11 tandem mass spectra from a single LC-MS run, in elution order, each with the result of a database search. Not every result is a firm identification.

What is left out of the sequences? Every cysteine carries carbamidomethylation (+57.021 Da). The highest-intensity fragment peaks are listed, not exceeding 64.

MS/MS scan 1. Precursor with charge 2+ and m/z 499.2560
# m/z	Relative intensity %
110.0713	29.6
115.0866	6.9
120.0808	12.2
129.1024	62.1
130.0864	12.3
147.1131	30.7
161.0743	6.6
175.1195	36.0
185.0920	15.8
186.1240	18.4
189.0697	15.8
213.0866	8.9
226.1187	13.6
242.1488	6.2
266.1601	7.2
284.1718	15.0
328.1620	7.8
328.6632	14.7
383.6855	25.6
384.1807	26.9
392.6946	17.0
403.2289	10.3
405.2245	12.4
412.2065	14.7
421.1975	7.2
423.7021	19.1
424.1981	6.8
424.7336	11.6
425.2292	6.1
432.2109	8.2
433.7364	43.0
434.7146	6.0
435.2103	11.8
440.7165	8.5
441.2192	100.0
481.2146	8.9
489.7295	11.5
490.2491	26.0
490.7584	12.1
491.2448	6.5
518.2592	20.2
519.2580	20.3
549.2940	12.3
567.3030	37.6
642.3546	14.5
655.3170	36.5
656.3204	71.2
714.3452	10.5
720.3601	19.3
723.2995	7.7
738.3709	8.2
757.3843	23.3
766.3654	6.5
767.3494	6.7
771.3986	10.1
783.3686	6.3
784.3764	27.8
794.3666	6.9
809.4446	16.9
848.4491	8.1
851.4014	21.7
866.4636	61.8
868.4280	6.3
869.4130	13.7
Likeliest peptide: MGGGKPWHK
Probability correct: 99%
Mass error: +1.1 ppm; Observed mass: 996.497 Da
Explained peaks: {"imm(H)": 110.0713, "y1-H2O": 129.1024, "y1-NH3": 130.0864, "y1": 147.1131, "a2": 161.0743, "b2": 189.0697, "y2-H2O": 266.1601, "y2": 284.1718, "y7++": 405.2245, "int PWH": 421.1975, "y8++": 433.7364, "parent-H2O++": 490.2491, "y4-H2O": 549.2940, "y4": 567.3030, "b7": 714.3452, "y7": 809.4446, "b8": 851.4014, "y8": 866.4636}

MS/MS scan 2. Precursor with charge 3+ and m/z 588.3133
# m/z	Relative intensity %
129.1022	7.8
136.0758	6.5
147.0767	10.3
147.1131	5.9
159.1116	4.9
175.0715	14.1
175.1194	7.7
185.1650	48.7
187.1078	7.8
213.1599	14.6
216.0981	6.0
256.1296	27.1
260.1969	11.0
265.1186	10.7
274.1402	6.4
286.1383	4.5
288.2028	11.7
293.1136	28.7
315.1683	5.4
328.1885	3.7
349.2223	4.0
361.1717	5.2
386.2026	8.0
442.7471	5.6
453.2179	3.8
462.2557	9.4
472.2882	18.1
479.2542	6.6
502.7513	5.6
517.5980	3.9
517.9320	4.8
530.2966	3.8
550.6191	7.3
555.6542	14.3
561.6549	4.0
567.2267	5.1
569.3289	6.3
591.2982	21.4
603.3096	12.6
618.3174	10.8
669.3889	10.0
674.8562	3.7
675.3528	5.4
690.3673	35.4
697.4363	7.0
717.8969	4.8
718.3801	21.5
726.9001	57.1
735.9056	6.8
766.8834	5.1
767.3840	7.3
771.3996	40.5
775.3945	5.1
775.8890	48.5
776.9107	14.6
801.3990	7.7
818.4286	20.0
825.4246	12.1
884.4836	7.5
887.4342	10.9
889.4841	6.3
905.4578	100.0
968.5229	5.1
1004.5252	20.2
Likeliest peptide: LVDSLSQRS(+79.97)PKPSLR
Probability correct: 60%
Other contenders: LVDSLS(+79.97)QRSPKPSLR, 40%
The site of the modification is ambiguous.
Observed mass: 1761.918 Da
Explained peaks (best match): {"y1": 175.1194, "a2": 185.1650, "b2": 213.1599, "y2": 288.2028, "b3": 328.1885, "y6++": 349.2223, "y4": 472.2882, "y12+++": 479.2542, "y13+++": 517.5980, "y13+++ isotope": 517.9320, "y14+++": 550.6191, "parent-H3PO4+++": 555.6542, "y10-H3PO4++": 569.3289, "y10++": 618.3174, "y12-H3PO4++": 669.3889, "y11++": 674.8562, "y11++ isotope": 675.3528, "y6": 697.4363, "y12++": 718.3801, "y13-H3PO4++": 726.9001, "y13-H2O++": 766.8834, "y13-H2O++ isotope": 767.3840, "y13++": 775.8890, "y14++": 825.4246, "b9-H3PO4": 968.5229}

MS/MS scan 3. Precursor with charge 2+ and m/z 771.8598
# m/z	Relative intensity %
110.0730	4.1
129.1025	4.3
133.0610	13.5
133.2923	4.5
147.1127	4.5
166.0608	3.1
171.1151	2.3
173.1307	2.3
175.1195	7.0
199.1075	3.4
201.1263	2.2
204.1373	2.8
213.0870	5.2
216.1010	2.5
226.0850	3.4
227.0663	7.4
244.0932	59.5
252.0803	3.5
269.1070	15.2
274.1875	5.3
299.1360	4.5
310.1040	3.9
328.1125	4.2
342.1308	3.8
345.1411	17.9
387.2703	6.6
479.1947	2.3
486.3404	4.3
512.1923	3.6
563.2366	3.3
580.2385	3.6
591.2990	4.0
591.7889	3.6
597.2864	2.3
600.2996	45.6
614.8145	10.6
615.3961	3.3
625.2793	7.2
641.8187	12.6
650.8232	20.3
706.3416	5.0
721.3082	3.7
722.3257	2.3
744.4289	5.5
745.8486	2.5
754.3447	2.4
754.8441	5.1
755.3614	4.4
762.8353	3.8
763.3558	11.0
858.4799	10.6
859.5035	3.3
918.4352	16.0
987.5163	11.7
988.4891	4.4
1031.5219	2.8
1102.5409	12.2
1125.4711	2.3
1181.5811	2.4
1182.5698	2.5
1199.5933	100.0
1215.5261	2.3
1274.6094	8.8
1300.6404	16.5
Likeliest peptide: MHN(+0.98)QIPQITCDGK
Probability correct: 90%
Other contenders: MHNQ(+0.98)IPQITCDGK, 5%
The site of the modification is ambiguous.
Mass error: +5.4 ppm; Observed mass: 1541.705 Da
Explained peaks (best match): {"imm(H)": 110.0730, "y1-H2O": 129.1025, "y1": 147.1127, "y2": 204.1373, "b2": 269.1070, "y4": 479.1947, "b4": 512.1923, "y5": 580.2385, "a5": 597.2864, "b5": 625.2793, "y12++": 706.3416, "b6": 722.3257, "parent-NH3++": 763.3558, "y8": 918.4352, "y9": 1031.5219, "y11": 1274.6094}

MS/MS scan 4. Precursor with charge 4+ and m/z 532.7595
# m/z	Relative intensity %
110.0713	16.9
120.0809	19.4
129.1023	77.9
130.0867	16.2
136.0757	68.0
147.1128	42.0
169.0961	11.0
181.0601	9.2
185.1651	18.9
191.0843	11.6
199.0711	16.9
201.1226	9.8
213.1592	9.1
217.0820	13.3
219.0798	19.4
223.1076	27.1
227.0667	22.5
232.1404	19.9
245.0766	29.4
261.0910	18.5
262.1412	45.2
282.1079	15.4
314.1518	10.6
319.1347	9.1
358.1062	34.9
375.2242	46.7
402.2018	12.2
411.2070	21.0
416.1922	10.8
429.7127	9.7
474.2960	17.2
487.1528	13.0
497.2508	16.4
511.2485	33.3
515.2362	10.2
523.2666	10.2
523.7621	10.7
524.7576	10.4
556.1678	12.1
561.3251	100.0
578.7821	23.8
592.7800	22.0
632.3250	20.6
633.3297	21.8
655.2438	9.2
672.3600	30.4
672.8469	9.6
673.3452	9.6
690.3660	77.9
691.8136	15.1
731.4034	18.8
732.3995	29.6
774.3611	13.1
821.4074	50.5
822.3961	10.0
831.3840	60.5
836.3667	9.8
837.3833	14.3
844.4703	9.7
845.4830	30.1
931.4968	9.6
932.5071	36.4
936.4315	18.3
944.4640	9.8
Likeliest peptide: GKENRLCYYIGATDDAAT(-18.01)K
Probability correct: 15%
Other contenders: GKENRLCYYIGAT(-18.01)DDAATK, 10%; GKENRLCYYIGATD(-18.01)DAATK, 5%; GKENRLCYYIGATDD(-18.01)AATK, 5%
The site of the modification is ambiguous.
Observed mass: 2127.009 Da
Explained peaks (best match): {"y1-H2O": 129.1023, "y1-NH3": 130.0867, "imm(Y)": 136.0757, "y1": 147.1128, "b2-NH3": 169.0961, "y9++": 416.1922, "b7++": 429.7127, "b8++": 511.2485, "b9++": 592.7800, "y8": 774.3611, "y9": 831.3840, "y10": 944.4640}

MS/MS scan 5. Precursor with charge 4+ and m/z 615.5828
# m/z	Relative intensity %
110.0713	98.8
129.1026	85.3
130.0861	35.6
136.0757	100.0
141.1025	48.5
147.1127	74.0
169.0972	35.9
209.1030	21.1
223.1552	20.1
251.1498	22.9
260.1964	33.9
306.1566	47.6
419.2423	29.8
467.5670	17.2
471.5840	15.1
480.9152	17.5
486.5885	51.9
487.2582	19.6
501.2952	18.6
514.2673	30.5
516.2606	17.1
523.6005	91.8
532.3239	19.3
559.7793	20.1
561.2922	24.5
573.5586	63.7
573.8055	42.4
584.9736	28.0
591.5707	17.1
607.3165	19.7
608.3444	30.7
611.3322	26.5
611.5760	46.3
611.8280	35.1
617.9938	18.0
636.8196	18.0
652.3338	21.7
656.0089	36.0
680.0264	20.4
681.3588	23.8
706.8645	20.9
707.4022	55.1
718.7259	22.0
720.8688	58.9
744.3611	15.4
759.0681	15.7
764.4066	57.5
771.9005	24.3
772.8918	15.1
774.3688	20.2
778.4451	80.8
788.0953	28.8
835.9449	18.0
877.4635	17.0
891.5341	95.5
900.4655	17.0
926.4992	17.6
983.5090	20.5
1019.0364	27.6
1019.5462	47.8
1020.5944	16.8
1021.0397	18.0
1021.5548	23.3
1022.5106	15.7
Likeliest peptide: PAHILQEKEEQHQLAVNAYLK
Probability correct: 99%
Mass error: +2.1 ppm; Observed mass: 2458.302 Da
Explained peaks: {"imm(H)": 110.0713, "y1-H2O": 129.1026, "y1-NH3": 130.0861, "imm(Y)": 136.0757, "a2": 141.1025, "y1": 147.1127, "b2": 169.0972, "int AH": 209.1030, "int HI-CO": 223.1552, "int HI": 251.1498, "y2": 260.1964, "b3": 306.1566, "b4": 419.2423, "b12+++": 480.9152, "b13+++": 523.6005, "b5": 532.3239, "b14+++": 561.2922, "y19++++": 573.5586, "y19++++ isotope": 573.8055, "b15+++": 584.9736, "y5": 608.3444, "parent-NH3++++": 611.3322, "b16+++": 617.9938, "b11++": 652.3338, "b17+++": 656.0089, "y6": 707.4022, "y18+++": 718.7259, "b12++": 720.8688, "y19+++": 764.4066, "y13++": 771.9005, "y7": 778.4451, "y20+++": 788.0953, "y14++": 835.9449, "y8": 891.5341, "y15++": 900.4655, "b16++": 926.4992, "b17++": 983.5090, "b18++": 1019.0364, "b18++ isotope": 1019.5462, "y17++": 1021.0397}

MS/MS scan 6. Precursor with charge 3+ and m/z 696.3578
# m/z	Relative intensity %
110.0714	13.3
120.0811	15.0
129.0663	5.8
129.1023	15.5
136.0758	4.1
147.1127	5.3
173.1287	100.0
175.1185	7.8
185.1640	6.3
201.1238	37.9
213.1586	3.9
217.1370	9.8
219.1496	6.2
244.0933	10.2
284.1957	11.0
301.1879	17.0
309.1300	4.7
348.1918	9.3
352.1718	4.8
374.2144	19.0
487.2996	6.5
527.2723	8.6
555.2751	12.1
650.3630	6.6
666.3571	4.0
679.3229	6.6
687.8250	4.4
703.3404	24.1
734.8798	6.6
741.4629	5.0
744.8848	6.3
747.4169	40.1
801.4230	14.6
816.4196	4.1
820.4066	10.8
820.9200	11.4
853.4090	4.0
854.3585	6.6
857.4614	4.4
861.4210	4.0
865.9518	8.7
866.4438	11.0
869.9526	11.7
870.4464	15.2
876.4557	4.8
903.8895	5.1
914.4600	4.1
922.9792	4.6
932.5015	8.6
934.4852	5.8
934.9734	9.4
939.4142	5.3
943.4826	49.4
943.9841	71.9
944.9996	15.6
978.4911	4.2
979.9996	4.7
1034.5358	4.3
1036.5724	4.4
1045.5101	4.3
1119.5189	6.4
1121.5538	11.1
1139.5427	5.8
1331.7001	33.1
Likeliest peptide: TVFVGN(+0.98)HPISGTEPYIAQR
Probability correct: 90%
Mass error: +1.5 ppm; Observed mass: 2086.052 Da
Explained peaks: {"imm(H)": 110.0714, "imm(F)": 120.0811, "imm(Y)": 136.0758, "a2": 173.1287, "y1": 175.1185, "b2": 201.1238, "b3": 348.1918, "y3": 374.2144, "y4": 487.2996, "b10++": 527.2723, "y5": 650.3630, "y12++": 666.3571, "y13++": 734.8798, "y6": 747.4169, "y15++": 820.9200, "b8": 853.4090, "y16-H2O++": 861.4210, "y16++": 870.4464, "y7": 876.4557, "y17-H2O++": 934.9734, "y17++": 943.9841, "y9": 1034.5358, "y10": 1121.5538, "y12": 1331.7001}

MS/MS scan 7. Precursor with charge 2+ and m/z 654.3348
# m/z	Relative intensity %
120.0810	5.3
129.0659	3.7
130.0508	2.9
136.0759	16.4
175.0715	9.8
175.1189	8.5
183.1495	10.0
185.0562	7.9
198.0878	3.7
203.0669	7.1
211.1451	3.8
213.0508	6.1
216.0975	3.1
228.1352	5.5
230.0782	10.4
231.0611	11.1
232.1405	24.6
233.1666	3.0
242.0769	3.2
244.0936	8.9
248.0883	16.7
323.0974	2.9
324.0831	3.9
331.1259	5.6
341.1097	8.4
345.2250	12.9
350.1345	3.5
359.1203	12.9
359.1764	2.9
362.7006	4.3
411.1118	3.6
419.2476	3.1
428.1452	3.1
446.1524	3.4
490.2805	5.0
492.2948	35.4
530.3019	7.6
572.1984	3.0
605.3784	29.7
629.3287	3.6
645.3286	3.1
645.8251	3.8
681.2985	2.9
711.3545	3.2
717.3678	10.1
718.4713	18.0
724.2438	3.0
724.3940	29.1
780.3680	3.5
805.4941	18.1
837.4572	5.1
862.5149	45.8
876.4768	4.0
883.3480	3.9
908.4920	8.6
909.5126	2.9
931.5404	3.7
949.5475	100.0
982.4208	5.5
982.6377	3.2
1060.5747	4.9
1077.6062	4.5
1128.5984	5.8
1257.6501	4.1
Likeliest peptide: DN(+0.98)QSGSLLFIGR
Probability correct: 98%
Mass error: +2.5 ppm; Observed mass: 1306.655 Da
Explained peaks: {"imm(F)": 120.0810, "y1": 175.1189, "int QS-H2O": 198.0878, "a2": 203.0669, "b2-H2O": 213.0508, "int QS": 216.0975, "b2": 231.0611, "y2": 232.1405, "int N(+0.98)Q": 244.0936, "a3": 331.1259, "b3-H2O": 341.1097, "y3": 345.2250, "b3": 359.1203, "b4-H2O": 428.1452, "b4": 446.1524, "y4": 492.2948, "y10-H2O++": 530.3019, "b6-H2O": 572.1984, "y5": 605.3784, "parent-H2O++": 645.3286, "parent-NH3++": 645.8251, "y7": 805.4941, "y8": 862.5149, "y9-H2O": 931.5404, "y9": 949.5475, "y10-NH3": 1060.5747, "y10": 1077.6062}

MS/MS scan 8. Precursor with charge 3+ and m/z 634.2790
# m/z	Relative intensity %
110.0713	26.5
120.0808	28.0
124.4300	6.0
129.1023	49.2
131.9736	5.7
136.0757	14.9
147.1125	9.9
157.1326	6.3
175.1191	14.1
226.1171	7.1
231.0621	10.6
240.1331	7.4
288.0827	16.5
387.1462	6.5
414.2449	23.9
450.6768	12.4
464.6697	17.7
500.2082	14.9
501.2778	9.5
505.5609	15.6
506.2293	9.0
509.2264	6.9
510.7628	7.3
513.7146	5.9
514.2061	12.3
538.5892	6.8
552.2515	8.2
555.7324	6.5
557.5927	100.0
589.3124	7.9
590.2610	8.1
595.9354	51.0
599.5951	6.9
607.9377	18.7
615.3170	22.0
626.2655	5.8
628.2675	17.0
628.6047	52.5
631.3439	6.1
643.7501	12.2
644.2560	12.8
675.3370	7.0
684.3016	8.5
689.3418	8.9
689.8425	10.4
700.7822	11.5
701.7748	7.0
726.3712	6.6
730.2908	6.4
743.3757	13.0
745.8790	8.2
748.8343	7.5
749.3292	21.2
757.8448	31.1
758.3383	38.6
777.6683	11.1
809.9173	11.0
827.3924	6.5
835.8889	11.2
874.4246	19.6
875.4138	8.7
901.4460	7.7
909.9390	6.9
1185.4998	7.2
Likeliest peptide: DDGVFVQEVMQNSPAAR + a calcium ion in place of two protons (+37.947 Da) (site open)
Probability correct: 90%
Observed mass: 1899.815 Da
Explained peaks: {"imm(F)": 120.0808, "y1": 175.1191, "b2": 231.0621, "int PAA": 240.1331, "b3": 288.0827, "b4": 387.1462, "y4": 414.2449, "y5": 501.2778, "y14+++": 538.5892, "y15+++": 557.5927, "y16+++": 595.9354, "y6": 615.3170, "y11-NH3++": 626.2655, "parent-H2O+++": 628.2675, "parent-NH3+++": 628.6047, "y12++": 684.3016, "y7": 743.3757, "y13-H2O++": 748.8343, "y13-NH3++": 749.3292, "y13++": 757.8448, "y15++": 835.8889, "y8": 874.4246}

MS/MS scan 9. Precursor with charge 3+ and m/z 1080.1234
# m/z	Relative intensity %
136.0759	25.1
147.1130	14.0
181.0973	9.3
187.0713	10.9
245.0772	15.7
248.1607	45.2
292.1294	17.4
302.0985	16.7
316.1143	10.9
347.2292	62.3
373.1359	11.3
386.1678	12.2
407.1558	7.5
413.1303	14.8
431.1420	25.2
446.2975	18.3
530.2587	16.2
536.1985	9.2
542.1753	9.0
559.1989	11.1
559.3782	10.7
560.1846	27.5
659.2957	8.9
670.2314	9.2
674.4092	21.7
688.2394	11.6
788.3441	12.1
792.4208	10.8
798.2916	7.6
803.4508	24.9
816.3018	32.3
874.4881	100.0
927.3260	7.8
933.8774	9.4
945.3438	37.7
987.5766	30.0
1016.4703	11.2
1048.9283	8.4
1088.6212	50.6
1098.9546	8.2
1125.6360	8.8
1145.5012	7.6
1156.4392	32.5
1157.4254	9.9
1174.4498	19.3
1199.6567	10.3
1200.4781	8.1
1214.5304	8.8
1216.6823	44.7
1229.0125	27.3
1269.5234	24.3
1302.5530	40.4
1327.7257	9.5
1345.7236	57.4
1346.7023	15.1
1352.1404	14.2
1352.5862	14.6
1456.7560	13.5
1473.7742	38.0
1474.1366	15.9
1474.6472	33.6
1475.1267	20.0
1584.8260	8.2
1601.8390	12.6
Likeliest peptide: YQDEVFGGFVTEPQEESEEEVEEPEER with a sodium ion in place of a proton (+21.982 Da) (unlocalised)
Probability correct: 40%
Observed mass: 3237.348 Da
Explained peaks: {"imm(Y)": 136.0759, "b2": 292.1294, "y6-NH3++": 386.1678, "b3": 407.1558, "y4": 530.2587, "b4": 536.1985, "y5": 659.2957, "y6": 788.3441, "y8": 1016.4703, "y17++": 1048.9283, "y9": 1145.5012, "y21++": 1229.0125, "y22++": 1302.5530, "y25++": 1474.1366, "y25++ isotope": 1474.6472}

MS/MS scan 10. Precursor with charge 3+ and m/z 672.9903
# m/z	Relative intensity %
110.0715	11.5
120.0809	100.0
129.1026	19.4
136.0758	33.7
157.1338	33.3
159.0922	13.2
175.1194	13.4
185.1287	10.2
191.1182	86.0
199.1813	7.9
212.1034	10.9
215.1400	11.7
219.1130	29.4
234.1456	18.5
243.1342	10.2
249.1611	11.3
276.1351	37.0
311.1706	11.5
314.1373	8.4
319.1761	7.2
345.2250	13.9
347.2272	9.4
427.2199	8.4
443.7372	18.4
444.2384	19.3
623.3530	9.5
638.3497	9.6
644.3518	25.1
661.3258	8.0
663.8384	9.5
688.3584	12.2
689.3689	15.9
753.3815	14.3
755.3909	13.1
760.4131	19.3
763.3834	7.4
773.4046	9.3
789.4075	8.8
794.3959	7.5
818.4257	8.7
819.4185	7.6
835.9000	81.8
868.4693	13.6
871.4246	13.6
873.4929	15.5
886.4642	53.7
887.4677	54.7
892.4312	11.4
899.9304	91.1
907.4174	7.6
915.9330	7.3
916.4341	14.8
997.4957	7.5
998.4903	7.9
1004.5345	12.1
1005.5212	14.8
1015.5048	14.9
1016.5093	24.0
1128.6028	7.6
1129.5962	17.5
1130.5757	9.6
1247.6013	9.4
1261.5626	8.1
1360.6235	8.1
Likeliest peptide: AFGAPNVVEDEIDQYLSK plus a sodium ion in place of a proton (+21.982 Da), site not determined
Probability correct: 90%
Observed mass: 2015.949 Da
Explained peaks: {"imm(F)": 120.0809, "y1-H2O": 129.1026, "imm(Y)": 136.0758, "a2": 191.1182, "int PN": 212.1034, "int EI-CO": 215.1400, "b2": 219.1130, "y2": 234.1456, "int EI": 243.1342, "b3": 276.1351, "y5-NH3++": 311.1706, "y3": 347.2272, "y5": 638.3497, "y6": 753.3815, "y14++": 835.9000, "y15++": 871.4246, "y16++": 899.9304, "b9": 907.4174, "y10": 1261.5626, "y11": 1360.6235}

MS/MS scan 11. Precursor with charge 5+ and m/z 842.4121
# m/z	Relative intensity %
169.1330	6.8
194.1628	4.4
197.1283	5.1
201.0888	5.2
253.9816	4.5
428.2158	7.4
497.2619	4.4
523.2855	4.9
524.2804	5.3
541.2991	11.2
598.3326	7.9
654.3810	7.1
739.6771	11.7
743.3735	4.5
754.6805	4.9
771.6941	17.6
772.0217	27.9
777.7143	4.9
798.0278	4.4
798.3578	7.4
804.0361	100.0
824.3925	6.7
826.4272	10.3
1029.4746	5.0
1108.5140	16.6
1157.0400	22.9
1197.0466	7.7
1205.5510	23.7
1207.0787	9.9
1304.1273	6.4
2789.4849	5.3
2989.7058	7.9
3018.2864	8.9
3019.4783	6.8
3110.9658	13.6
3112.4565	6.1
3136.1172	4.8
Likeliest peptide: EALNIIGDISTSTVSTPVPPPVDDTWLQNTSGHS(+79.97)PTPQR
Probability correct: 45%
Other contenders: EALNIIGDISTSTVSTPVPPPVDDTWLQNTS(+79.97)GHSPTPQR, 10%
The site of the modification is ambiguous.
Observed mass: 4207.024 Da
Explained peaks (best match): {"int PV-CO": 169.1330, "int PV": 197.1283, "b2": 201.0888, "b4": 428.2158, "b5-H2O": 523.2855, "b5-NH3": 524.2804, "b5": 541.2991, "y5": 598.3326, "b6": 654.3810, "y20+++": 771.6941, "y20+++ isotope": 772.0217, "y21+++": 804.0361, "b8": 826.4272, "y19++": 1108.5140, "y20++": 1157.0400, "y21-NH3++": 1197.0466, "y21++": 1205.5510}

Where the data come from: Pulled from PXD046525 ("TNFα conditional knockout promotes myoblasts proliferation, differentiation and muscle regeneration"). Sample species: Mus musculus. Nuclear/cytoplasmic protein kit extraction, sonication, acetone precipitation, trypsin digestion, DTT/IAA; nanoLC (EASY-nLC 1200, 25 cm C18, 90 min gradient) on Orbitrap Exploris 480 with FAIMS (-45/-65 V), DDA top-25 HCD. The sample: material: primary myoblasts; genotype: floxed control (Tnf flox); time: 2 days differentiation; extract: nuclear protein fraction. Proteins were proteolysed with trypsin. How were the spectra acquired? On Orbitrap Exploris 480, using HCD.